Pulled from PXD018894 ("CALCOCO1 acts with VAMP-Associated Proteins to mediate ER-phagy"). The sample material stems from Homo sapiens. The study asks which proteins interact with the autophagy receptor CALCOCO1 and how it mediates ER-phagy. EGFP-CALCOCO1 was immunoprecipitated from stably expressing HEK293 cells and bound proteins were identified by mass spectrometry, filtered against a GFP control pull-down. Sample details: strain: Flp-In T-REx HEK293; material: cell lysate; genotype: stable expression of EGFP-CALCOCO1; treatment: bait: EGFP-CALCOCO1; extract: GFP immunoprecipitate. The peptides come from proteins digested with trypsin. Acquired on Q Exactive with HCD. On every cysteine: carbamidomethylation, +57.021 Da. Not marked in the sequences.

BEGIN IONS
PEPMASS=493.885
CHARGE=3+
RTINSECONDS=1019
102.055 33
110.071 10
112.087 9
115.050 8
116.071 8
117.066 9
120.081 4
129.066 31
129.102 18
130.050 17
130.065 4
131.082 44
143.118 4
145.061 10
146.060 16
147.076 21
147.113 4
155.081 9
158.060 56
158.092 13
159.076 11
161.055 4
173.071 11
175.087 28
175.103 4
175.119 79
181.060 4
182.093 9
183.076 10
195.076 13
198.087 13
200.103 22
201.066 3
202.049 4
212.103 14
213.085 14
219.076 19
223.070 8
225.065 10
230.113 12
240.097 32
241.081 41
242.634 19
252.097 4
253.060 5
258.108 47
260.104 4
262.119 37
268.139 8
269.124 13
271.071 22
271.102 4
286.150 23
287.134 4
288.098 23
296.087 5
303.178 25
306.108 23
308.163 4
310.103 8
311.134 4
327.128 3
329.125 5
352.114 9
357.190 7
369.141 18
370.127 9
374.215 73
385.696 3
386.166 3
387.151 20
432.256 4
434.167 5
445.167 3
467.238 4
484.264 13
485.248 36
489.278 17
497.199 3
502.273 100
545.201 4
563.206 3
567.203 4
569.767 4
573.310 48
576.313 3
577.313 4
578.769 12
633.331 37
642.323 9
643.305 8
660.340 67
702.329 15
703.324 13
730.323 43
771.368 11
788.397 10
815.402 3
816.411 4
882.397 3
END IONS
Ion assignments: 175.119 is y1 +R, 303.178 is y2 +Q, 374.215 is y3 +A, 502.273 is y4 +Q, 573.310 is y5 +A, 660.340 is y6 +S, 788.397 is y7 +Q, 306.108 is b2 +SW(diox), 434.167 is b3 +Q, 563.206 is b4 +E, 158.092 is y1-NH3, 286.150 is y2-NH3, 357.190 is y3-NH3, 484.264 is y4-H2O, 485.248 is y4-NH3, 771.368 is y7-NH3, 385.696 is y7-H2O^2+, 578.769 is y10-H2O^2+, 288.098 is b2-H2O, 545.201 is b4-H2O, 269.124 is internal QSA-H2O, 287.134 is internal QSA, 369.141 is internal QEE-H2O, 387.151 is internal QEE, 102.055 is immonium E, 112.087 is immonium R-NH3
Interpretation: SW(diox)QEEQSAQAQR
Chance of being right: 85%
PTMs: dioxidation on W2
Backbone bonds with an ion: 10 of 11
Taxon: Homo sapiens
Order not shown by the fragments: S1-W2